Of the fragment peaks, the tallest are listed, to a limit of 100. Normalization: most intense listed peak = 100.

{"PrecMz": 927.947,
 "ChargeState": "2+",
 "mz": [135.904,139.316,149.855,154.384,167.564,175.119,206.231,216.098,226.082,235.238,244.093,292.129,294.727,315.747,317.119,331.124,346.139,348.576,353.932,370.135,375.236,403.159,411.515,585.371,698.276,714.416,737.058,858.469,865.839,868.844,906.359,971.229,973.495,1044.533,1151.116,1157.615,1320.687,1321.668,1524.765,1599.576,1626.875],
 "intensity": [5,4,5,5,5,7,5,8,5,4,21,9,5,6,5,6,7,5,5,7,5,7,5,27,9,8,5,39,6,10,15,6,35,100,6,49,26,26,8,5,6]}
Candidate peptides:
  NESGFYIADGSEPLTVR 0.99
Mods: none | Theoretical neutral mass: 1853.8796 Da | Matched intensity: 69% | Cleavages seen: 11 of 16 | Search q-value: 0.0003 | Protein match: Putative S-layer domain protein (NCAV_1577, A0A2K5ASX3) | Taxon: Candidatus Nitrosocaldus | Observed mass: 1853.879 Da | Stretches of unproven order: N1-E2, G4-F5, G10-S11, P13-L14, T15-V16
Peak identities:
- 175.12: y1+
- 216.10: a2+
- 226.08: b2-H2O+
- 244.09: b2+
- 292.13: internal SGF
- 331.12: b3+
- 370.14: b4-H2O+
- 375.24: y3+
- 585.37: y5+
- 698.28: b6+
- 714.42: y6+
- 858.47: y8+
- 973.50: y9+
- 1044.53: y10+
- 1157.62: y11+
- 1320.69: y12+
- 1524.77: y14+

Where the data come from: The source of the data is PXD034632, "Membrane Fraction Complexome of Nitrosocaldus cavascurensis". The sample comes from Candidatus Nitrosocaldus cavascurensis. The study investigates the subunit composition of the archaeal ammonia monooxygenase (AMO) complex using blue-native PAGE complexome profiling of membrane protein complexes. This dataset covers the thermophilic ammonia-oxidizing archaeon Nitrosocaldus cavascurensis, grown as a bioreactor batch culture; selected gel bands from one membrane preparation were analysed by mass spectrometry. Experimental condition: material: cell membrane fraction; medium: freshwater medium with 1 mM ammonium chloride and 1 mM pyruvate; setting: bioreactor batch culture at 68 °C, pH 7.0; extract: n-dodecyl-beta-D-maltoside solubilized membrane proteins, blue-native PAGE gel bands. Cleaved with trypsin. Acquired on Q Exactive HF. Processing: isotope clusters collapsed and converted to charge 1; other peaks left as measured.